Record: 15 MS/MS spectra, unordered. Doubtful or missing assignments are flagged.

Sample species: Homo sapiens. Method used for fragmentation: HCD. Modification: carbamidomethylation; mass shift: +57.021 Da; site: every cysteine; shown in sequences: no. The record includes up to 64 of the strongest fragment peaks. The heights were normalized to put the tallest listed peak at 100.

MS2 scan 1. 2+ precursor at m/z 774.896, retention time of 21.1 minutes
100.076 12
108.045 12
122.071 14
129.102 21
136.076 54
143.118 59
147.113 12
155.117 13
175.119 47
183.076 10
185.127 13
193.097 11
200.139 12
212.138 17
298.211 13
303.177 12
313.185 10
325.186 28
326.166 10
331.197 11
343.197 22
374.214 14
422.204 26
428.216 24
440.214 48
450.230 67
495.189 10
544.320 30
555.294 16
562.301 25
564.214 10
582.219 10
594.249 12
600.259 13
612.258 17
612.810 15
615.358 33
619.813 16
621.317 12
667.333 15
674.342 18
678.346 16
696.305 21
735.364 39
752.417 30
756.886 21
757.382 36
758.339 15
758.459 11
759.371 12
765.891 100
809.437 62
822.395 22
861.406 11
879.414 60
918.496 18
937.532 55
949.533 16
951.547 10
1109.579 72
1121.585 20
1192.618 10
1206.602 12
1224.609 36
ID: [Carbamyl]-PGKNGDKGHAGLAGAR (90%)
Cleavages seen: 9 of 15 | Stretches of unproven order: P1-N4, G5-D6, G11-L12, G14-A15
Fragment annotation:
175.119	y1
303.177	y3
374.214	y4
544.320	y6
615.358	y7
752.417	y8
809.437	y9
937.532	y10
1109.579	y12
555.294	y12^2
1206.602	y13-NH3
765.891	precursor-H2O^2
313.185	int AGLA

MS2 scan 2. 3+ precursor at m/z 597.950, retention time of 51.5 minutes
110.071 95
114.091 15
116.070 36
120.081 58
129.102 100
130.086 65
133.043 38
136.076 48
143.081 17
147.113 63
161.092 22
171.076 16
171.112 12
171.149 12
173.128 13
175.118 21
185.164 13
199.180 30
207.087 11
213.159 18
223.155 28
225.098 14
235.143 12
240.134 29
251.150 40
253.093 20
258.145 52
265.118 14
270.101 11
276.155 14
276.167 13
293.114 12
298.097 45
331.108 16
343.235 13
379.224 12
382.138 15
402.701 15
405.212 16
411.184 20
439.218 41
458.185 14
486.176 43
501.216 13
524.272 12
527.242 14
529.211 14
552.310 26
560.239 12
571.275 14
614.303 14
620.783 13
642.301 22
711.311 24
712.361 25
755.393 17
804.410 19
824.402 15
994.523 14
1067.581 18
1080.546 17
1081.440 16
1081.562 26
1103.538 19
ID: STCHLIFEDHIYEK (90%)
Cleavages seen: 5 of 13 | Stretches of unproven order: S1-H4, L5-E8, D9-I11
Fragment annotation:
147.113	y1
276.155	y2
439.218	y3
402.701	y6^2
486.176	b4
129.102	y1-H2O
130.086	y1-NH3
258.145	y2-H2O
171.076	b2-H2O
331.108	b3-H2O
161.092	a2
458.185	a4
382.138	int EDH
411.184	int CHL
110.071	Imm-H
120.081	Imm-F
133.043	Imm-C(cam)
136.076	Imm-Y

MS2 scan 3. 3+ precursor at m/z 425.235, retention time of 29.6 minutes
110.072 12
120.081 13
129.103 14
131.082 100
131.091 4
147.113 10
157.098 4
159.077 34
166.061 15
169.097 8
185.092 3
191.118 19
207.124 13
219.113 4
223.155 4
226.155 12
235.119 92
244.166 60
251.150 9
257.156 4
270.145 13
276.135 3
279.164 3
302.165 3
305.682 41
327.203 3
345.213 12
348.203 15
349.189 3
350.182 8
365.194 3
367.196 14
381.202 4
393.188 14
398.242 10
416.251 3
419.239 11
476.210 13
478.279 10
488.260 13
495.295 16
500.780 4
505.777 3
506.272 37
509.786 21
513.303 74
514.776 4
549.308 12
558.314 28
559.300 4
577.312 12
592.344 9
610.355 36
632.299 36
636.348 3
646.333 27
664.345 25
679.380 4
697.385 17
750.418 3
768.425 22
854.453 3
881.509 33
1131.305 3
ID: SAPHLASPPATPK (99%)
Cleavages seen: 11 of 12 | Stretches of unproven order: S1-A2
Fragment annotation:
147.113	y1
244.166	y2
345.213	y3
416.251	y4
513.303	y5
257.156	y5^2
610.355	y6
305.682	y6^2
697.385	y7
768.425	y8
881.509	y9
509.786	y10^2
558.314	y11^2
159.077	b2
393.188	b4
506.272	b5
577.312	b6
664.345	b7
381.202	b8^2
129.103	y1-H2O
226.155	y2-H2O
327.203	y3-H2O
398.242	y4-H2O
495.295	y5-H2O
592.344	y6-H2O
679.380	y7-H2O
750.418	y8-H2O
500.780	y10-H2O^2
549.308	y11-H2O^2
488.260	b5-H2O
559.300	b6-H2O
646.333	b7-H2O
131.082	a2
365.194	a4
478.279	a5
636.348	a7
157.098	int SP-CO
169.097	int AP
185.092	int SP
207.124	int PH-CO
223.155	int HL-CO
235.119	int PH
251.150	int HL
270.145	int PAT
348.203	int PHL
367.196	int PPAT
419.239	int APHL
110.072	Imm-H

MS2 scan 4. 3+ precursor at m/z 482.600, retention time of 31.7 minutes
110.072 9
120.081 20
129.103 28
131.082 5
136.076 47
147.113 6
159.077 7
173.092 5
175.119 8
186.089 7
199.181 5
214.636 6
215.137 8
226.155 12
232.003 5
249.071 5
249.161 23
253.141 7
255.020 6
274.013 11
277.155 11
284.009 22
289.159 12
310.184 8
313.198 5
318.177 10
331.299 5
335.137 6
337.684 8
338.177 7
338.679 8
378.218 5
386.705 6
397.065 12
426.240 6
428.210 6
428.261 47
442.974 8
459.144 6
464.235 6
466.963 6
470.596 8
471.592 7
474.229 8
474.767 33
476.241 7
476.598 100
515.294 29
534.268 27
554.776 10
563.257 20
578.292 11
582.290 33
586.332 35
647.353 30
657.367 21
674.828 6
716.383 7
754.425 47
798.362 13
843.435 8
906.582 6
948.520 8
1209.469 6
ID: QGSPKPPPAASPGVR (99%)
Cleavages seen: 9 of 14 | Stretches of unproven order: Q1-G2, S3-K5, P12-V14
Fragment annotation:
175.119	y1
428.261	y4
214.636	y4^2
515.294	y5
586.332	y6
657.367	y7
754.425	y8
426.240	y9^2
948.520	y10
474.767	y10^2
186.089	b2
313.198	y3-H2O
578.292	b6-NH3
289.159	b6-H2O^2
337.684	b7-H2O^2
338.177	b7-NH3^2
386.705	b8-NH3^2
843.435	b9-NH3
476.598	precursor-H2O^3
131.082	int AS-CO
159.077	int AS
226.155	int PK

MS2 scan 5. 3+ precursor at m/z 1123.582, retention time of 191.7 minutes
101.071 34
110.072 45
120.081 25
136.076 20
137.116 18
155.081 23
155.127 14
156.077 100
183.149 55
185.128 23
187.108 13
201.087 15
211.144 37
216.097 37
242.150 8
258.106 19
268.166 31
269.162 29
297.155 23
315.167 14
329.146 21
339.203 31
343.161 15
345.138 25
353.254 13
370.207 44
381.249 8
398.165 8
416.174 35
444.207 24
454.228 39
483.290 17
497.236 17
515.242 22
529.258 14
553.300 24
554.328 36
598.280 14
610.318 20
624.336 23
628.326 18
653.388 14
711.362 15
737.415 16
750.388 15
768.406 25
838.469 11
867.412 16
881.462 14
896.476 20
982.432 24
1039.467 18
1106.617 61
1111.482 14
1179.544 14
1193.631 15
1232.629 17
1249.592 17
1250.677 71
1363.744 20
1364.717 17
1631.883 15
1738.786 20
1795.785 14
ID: VSQEAIEN[Deamidated]GIHSACLQGPLLGSPIQDVAITLH (70%); or VSQEAIENGIHSACLQGPLLGSPIQDVAITLH as its M+1 isotope (20%); or VSQEAIENGIHSACLQ[Deamidated]GPLLGSPIQDVAITLH (5%)
Fragment annotation (top candidate):
156.077	y1
269.162	y2
370.207	y3
483.290	y4
242.150	y4^2
554.328	y5
653.388	y6
896.476	y8
1106.617	y10
1193.631	y11
1250.677	y12
1363.744	y13
187.108	b2
315.167	b3
444.207	b4
515.242	b5
628.326	b6
1179.544	b11
1738.786	b16
297.155	b3-H2O
497.236	b5-H2O
610.318	b6-H2O
1249.592	b12-NH3
155.081	int GP
183.149	int PL-CO
185.128	int AI
201.087	int EA
211.144	int PL
216.097	int SQ
258.106	int QE
268.166	int GPL
329.146	int QEA
339.203	int PIQ
343.161	int QDV
345.138	int SQE
381.249	int GPLL
416.174	int SQEA
454.228	int PIQD
553.300	int PIQDV
624.336	int PIQDVA
101.071	Imm-Q
110.072	Imm-H

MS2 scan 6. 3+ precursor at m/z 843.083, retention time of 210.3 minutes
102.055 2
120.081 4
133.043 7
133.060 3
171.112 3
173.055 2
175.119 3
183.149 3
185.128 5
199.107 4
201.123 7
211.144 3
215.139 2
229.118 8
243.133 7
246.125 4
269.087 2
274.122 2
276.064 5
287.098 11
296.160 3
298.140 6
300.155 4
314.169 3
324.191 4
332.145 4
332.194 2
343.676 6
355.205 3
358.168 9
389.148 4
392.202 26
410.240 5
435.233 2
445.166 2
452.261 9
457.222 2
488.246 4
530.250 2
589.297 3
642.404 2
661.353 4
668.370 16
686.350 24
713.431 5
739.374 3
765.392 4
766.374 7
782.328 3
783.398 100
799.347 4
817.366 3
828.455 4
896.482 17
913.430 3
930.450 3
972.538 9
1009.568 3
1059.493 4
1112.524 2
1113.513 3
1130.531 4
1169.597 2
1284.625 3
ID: DGNASGTTLLEALDCILPPTRPTD (99%)
Cleavages seen: 16 of 23 | Stretches of unproven order: D1-G2, A4-S5, G6-L9, P22-D24
Fragment annotation:
332.145	y3
488.246	y4
589.297	y5
686.350	y6
343.676	y6^2
783.398	y7
392.202	y7^2
896.482	y8
1009.568	y9
1169.597	y10
1284.625	y11
173.055	b2
287.098	b3
445.166	b5
817.366	b9
930.450	b10
1059.493	b11
1130.531	b12
765.392	y7-H2O
766.374	y7-NH3
269.087	b3-H2O
913.430	b10-NH3
1112.524	b12-H2O
1113.513	b12-NH3
171.112	int PT-CO
183.149	int LP-CO
185.128	int AL
199.107	int PT
201.123	int LD-CO
211.144	int LP
215.139	int TL
229.118	int LD
243.133	int LE
246.125	int CI-CO
274.122	int CI
276.064	int DC
296.160	int PPT
300.155	int ALD
314.169	int LEA
355.205	int PTR
389.148	int LDC
452.261	int PPTR
102.055	Imm-E
133.043	Imm-C(cam)

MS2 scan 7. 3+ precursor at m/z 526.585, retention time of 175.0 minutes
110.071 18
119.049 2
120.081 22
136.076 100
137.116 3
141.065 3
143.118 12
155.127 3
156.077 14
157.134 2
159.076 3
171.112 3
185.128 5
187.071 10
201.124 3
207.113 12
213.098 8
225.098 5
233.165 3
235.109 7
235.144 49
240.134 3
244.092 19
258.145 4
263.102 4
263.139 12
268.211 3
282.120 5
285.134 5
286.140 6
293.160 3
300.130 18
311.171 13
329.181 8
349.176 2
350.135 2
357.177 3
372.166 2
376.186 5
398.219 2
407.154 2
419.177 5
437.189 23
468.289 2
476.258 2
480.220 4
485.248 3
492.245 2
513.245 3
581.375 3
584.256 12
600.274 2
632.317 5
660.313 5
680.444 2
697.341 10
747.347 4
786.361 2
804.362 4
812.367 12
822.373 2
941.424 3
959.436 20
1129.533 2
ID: VYADGIFDLFHSGH (99%)
Cleavages seen: 10 of 13 | Stretches of unproven order: V1-Y2, A3-D4, G5-I6
Fragment annotation:
156.077	y1
213.098	y2
300.130	y3
437.189	y4
584.256	y5
697.341	y6
349.176	y6^2
812.367	y7
959.436	y8
480.220	y8^2
1129.533	y10
263.139	b2
282.120	y3-H2O
419.177	y4-H2O
941.424	y8-H2O
235.144	a2
143.118	int GI-CO
159.076	int AD-CO
171.112	int GI
187.071	int AD
207.113	int YA-CO
225.098	int HS
235.109	int YA
244.092	int ADG
263.102	int FD
285.134	int FH
286.140	int DGI
350.135	int YAD
357.177	int ADGI
372.166	int FHS
376.186	int IFD
398.219	int LFH
407.154	int YADG
485.248	int LFHS
513.245	int DLFH
110.071	Imm-H
120.081	Imm-F
136.076	Imm-Y

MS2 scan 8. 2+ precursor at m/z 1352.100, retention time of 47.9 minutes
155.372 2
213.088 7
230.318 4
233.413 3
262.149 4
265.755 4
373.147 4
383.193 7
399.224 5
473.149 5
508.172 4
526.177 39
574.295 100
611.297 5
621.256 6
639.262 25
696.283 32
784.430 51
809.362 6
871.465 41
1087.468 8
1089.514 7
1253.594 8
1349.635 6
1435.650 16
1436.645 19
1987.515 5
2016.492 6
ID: QDSPDLGLDYYSGDSSMSPLPSQSR as its M+1 isotope (90%)
Cleavages seen: 5 of 24 | Stretches of unproven order: Q1-Y11, S12-M17, P19-L20, P21-Q23, S24-R25
Fragment annotation:
262.149	y2
574.295	y5
784.430	y7
871.465	y8
1435.650	y14
526.177	b5-NH3
639.262	b6-NH3
696.283	b7-NH3
809.362	b8-NH3
1087.468	b10-NH3
213.088	int PD
383.193	int PDLG
399.224	int DLGL
1436.645	y14 isotope

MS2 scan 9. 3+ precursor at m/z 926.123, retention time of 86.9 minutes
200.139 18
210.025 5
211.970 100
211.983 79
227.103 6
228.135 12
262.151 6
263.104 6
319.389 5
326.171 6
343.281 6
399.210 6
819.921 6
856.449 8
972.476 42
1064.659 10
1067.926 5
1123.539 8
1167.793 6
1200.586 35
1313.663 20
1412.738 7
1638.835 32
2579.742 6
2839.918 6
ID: QVFDNGSIYNPEVLDITEETLHSR (90%)
Cleavages seen: 8 of 23 | Stretches of unproven order: Q1-V2, F3-N10, P11-E12, D15-I16, T17-L21, S23-R24
Fragment annotation:
262.151	y2
399.210	y3
972.476	y8
1200.586	y10
1313.663	y11
1412.738	y12
1638.835	y14
819.921	y14^2
228.135	b2
200.139	a2
227.103	int PE
263.104	int FD
326.171	int PEV

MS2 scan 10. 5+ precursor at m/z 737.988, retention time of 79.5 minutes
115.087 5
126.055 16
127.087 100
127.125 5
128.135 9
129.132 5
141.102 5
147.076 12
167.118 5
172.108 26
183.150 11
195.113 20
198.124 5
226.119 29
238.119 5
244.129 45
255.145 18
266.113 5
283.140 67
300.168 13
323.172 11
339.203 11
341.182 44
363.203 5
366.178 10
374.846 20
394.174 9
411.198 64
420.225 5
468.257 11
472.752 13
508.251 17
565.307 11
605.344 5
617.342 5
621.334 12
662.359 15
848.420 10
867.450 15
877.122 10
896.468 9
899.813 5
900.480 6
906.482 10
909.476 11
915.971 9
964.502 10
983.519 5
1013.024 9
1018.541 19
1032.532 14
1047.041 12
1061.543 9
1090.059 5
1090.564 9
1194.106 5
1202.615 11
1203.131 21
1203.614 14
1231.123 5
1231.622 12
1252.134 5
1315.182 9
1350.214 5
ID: GNPQQPLPPPAGKPQGPPPPPQGGRPHRPPQGQPPQ (90%)
Cleavages seen: 11 of 35 | Stretches of unproven order: G1-K13, P14-Q15, P21-R28, P29-Q33
Fragment annotation:
147.076	y1
244.129	y2
341.182	y3
848.420	y8
867.450	y16^2
915.971	y17^2
964.502	y18^2
1013.024	y19^2
1061.543	y20^2
1090.059	y21^2
1202.615	y23^2
226.119	y2-H2O
323.172	y3-H2O
1194.106	y23-NH3^2
1090.564	y21^2 isotope

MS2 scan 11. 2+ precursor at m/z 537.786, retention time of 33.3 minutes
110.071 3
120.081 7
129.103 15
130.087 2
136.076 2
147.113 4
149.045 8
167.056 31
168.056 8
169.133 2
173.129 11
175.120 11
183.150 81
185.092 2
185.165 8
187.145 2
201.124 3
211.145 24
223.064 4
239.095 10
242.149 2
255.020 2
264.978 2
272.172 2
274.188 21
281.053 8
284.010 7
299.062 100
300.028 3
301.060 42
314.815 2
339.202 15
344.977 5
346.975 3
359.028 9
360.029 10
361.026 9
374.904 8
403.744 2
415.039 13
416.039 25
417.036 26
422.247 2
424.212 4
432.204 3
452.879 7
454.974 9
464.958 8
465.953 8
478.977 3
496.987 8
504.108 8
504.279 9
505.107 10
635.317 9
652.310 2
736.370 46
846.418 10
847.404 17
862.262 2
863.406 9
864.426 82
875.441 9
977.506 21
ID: PIQTMTEVR (99%)
Cleavages seen: 7 of 8 | Stretches of unproven order: T6-E7
Fragment annotation:
175.120	y1
274.188	y2
504.279	y4
635.317	y5
736.370	y6
864.426	y7
977.506	y8
211.145	b2
339.202	b3
846.418	y7-H2O
847.404	y7-NH3
183.150	a2
242.149	int IQ

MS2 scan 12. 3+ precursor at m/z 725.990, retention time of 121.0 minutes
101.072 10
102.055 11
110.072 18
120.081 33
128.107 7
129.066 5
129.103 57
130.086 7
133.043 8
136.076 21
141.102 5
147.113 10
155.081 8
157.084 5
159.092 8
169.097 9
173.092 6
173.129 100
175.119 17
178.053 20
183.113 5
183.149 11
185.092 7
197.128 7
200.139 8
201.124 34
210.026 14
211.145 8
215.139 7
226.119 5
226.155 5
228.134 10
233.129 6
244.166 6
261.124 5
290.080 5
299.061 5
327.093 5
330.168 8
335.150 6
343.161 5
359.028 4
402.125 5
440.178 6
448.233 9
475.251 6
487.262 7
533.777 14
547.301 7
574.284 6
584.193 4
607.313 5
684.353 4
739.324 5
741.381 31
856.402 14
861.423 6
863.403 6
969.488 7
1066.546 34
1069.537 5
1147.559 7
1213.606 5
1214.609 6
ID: SIEADDN[Deamidated]GCFPLDGHVLCR (50%); or SIEADDNGCFPLDGHVLCR as its M+1 isotope (45%)
Either deamidation, or the instrument picked a heavier isotope.
Fragment annotation (top candidate):
175.119	y1
335.150	y2
448.233	y3
547.301	y4
684.353	y5
741.381	y6
856.402	y7
969.488	y8
1066.546	y9
533.777	y9^2
1213.606	y10
607.313	y10^2
201.124	b2
330.168	b3
183.113	b2-H2O
173.129	a2
183.149	int PL-CO
211.145	int PL
102.055	Imm-E
110.072	Imm-H
120.081	Imm-F
133.043	Imm-C(cam)
1214.609	y10 isotope

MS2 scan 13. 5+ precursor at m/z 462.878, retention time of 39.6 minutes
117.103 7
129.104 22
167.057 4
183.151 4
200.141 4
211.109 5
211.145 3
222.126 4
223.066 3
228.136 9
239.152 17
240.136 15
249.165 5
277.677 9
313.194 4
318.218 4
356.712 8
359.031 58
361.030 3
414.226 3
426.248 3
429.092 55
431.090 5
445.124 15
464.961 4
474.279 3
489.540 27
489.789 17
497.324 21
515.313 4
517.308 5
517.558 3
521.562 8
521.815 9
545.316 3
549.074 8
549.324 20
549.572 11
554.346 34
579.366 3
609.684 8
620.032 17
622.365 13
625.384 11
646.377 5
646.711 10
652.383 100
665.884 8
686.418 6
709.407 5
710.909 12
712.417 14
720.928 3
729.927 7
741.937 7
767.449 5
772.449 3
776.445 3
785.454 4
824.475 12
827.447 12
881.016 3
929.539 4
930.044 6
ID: VQKPPLNIQRPLVDSAGPRPK (99%)
Cleavages seen: 12 of 20 | Stretches of unproven order: V1-Q2, Q9-V13, P18-K21
Fragment annotation:
497.324	y4
249.165	y4^2
554.346	y5
277.677	y5^2
625.384	y6
313.194	y6^2
712.417	y7
356.712	y7^2
827.447	y8
414.226	y8^2
710.909	y13^2
474.279	y13^3
767.449	y14^2
824.475	y15^2
881.016	y16^2
929.539	y17^2
620.032	y17^3
652.383	y18^3
228.136	b2
129.104	y1-H2O
211.109	b2-NH3
200.141	a2
183.151	int PL-CO
211.145	int PL
930.044	y17^2 isotope

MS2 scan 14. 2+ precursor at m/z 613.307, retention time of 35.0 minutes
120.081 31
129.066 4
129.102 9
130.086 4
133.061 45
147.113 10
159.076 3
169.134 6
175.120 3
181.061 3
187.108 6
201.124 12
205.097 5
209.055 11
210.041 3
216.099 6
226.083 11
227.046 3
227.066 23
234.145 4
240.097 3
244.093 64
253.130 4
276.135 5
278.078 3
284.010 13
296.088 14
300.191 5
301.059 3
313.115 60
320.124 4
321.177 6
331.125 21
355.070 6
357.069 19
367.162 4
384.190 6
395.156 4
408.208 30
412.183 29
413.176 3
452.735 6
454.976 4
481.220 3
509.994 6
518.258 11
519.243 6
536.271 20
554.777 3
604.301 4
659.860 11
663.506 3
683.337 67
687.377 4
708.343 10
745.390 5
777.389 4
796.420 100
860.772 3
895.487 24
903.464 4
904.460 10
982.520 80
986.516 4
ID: N[Deamidated]QSVLFQSSSK (90%); or NQ[Deamidated]SVLFQSSSK (10%)
These differ only in where the modification sits.
Cleavages seen: 9 of 10 | Stretches of unproven order: N1-Q2
Fragment annotation (top candidate):
147.113	y1
234.145	y2
321.177	y3
408.208	y4
536.271	y5
683.337	y6
796.420	y7
895.487	y8
982.520	y9
244.093	b2
331.125	b3
129.102	y1-H2O
130.086	y1-NH3
518.258	y5-H2O
519.243	y5-NH3
226.083	b2-H2O
227.066	b2-NH3
313.115	b3-H2O
412.183	b4-H2O
216.099	a2
604.301	precursor-H2O^2
187.108	int SV
276.135	int FQ
300.191	int SVL
120.081	Imm-F

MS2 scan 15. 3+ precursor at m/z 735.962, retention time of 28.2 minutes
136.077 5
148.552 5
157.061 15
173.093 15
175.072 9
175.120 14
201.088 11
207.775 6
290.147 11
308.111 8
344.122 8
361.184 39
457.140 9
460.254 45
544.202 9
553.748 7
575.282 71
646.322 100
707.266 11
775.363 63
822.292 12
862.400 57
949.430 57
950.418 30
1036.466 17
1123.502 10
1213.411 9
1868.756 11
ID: AENDNYDSSSSSSSEADVADR (99%)
Cleavages seen: 15 of 20 | Stretches of unproven order: A1-E2, N3-N5
Fragment annotation:
175.120	y1
290.147	y2
361.184	y3
460.254	y4
575.282	y5
646.322	y6
775.363	y7
862.400	y8
949.430	y9
1036.466	y10
1123.502	y11
201.088	b2
544.202	b5
707.266	b6
822.292	b7
173.093	a2
157.061	int SS-H2O
175.072	int SS
344.122	int NDN
136.077	Imm-Y